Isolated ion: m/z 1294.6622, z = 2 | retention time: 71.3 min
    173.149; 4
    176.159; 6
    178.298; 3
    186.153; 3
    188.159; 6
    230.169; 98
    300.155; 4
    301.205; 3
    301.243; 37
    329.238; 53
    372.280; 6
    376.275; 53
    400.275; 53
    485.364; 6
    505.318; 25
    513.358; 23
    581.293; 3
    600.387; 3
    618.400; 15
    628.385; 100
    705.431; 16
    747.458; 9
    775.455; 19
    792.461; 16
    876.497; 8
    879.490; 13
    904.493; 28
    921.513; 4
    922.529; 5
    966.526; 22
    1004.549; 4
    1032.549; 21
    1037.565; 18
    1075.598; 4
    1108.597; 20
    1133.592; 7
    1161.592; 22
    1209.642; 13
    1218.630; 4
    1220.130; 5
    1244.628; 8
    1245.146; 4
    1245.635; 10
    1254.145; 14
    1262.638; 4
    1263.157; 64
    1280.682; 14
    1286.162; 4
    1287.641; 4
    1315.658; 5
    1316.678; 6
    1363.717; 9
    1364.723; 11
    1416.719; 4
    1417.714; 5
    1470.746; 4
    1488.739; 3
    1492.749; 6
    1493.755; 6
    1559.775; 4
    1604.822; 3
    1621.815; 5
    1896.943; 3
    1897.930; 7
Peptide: [+229.1629]-VALDFEQEM[+15.9949]ATAASSSSLEK[+229.1629]
Estimated confidence: confident, 99%
Modified residues: a TMT 6/10/11-plex tag on the N-terminus, oxidation on M9 and a TMT 6/10/11-plex tag on K20
Chemical formula: C105[13C]8H184N24[15N]2O40S
Precursor error: +0.2 ppm
Explained intensity: 80%
Cleavage: one end was not made by the enzyme
Order taken from the database: none
Peaks accounted for: tag ion (230.169), ALD internal (300.155), a1 (301.243), b1 (329.238), a2 (372.280), y1 (376.275), b2 (400.275), a3 (485.364), y2 (505.318), b3 (513.358), y3-H2O (600.387), y3 (618.400), b4 (628.385), y4 (705.431), a5 (747.458), b5 (775.455), y5 (792.461), a6 (876.497), y6 (879.490), b6 (904.493), y7 (966.526), b7 (1032.549), y8 (1037.565), y9 (1108.597), a8 (1133.592), b8 (1161.592), y10 (1209.642), b9-CH4SO (1244.628), b9-CH4SO iso1 (1245.635), y11 (1280.682), b10-CH4SO (1315.658), y12-CH4SO (1363.717), y12-CH4SO iso1 (1364.723), b11-CH4SO (1416.719), b11-CH4SO iso1 (1417.714)

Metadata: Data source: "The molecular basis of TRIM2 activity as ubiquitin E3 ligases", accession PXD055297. Species in the dataset: Homo sapiens and Mus musculus. Experimental condition: method: TMT isobaric labelling, high pH reversed-phase fractionation, nanoLC-MS/MS DDA; fraction: fraction 11. Protein cleavage by trypsin. For these spectra the fragmentation method was HCD.